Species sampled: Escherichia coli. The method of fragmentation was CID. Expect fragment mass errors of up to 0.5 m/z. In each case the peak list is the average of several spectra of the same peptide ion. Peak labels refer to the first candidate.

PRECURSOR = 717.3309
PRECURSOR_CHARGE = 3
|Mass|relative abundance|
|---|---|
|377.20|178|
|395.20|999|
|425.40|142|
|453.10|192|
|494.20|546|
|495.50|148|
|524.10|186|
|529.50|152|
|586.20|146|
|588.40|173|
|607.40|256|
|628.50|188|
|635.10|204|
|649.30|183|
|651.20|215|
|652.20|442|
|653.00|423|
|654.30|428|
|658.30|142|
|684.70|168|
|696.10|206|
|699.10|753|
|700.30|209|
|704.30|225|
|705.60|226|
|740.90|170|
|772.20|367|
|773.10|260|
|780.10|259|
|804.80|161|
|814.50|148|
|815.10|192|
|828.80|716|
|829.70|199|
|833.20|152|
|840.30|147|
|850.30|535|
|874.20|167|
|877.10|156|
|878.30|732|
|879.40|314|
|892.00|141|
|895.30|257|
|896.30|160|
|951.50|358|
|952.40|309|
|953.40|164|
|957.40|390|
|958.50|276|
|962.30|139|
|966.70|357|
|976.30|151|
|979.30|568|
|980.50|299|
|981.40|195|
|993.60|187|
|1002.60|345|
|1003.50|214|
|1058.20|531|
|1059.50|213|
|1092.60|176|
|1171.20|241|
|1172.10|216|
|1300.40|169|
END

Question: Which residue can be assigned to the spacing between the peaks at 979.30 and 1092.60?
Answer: The spacing of 113.30 matches leucine or isoleucine (L/I), whose residue mass is 113.08.

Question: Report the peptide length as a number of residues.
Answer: Length: 19 residues.

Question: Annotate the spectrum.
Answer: 395.20 [y3 +M(ox)TK]; 494.20 [y4 +V]; 607.40 [y5 +L]; 850.30 [y7 +QD]; 979.30 [y8 +E]; 1092.60 [y9 +L]; 628.50 [y10²⁺ +Y]; 966.70 [y17²⁺]; 453.10 [b4]; 524.10 [b5 +A]; 652.20 [b6 +Q]; 780.10 [b8 +GA]; 895.30 [b9 +D]; 1058.20 [b10 +Y]; 529.50 [b10²⁺]; 586.20 [b11²⁺ +L]; 1300.40 [b12 +E]; 772.20 [b14²⁺ +QD]; 828.80 [b15²⁺ +L]; 878.30 [b16²⁺ +V]; 1002.60 [b18²⁺ +M(ox)T]; 704.30 [y6-H2O]; 962.30 [y8-NH3]; 896.30 [b9 M+1]

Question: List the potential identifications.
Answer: AM(ox)AYAQGADYLEQDLVM(ox)TK, probability 99%

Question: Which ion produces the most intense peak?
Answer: It is y3 at m/z 395.20: the last 3 residues (MTK), charge 1+.

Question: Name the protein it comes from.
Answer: Glycerophosphodiester phosphodiesterase, periplasmic (glpQ, P09394), residues 52 to 70.

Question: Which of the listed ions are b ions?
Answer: b4, b5, b6, b8, b9, b10, b11, b12, b14, b15, b16 and b18.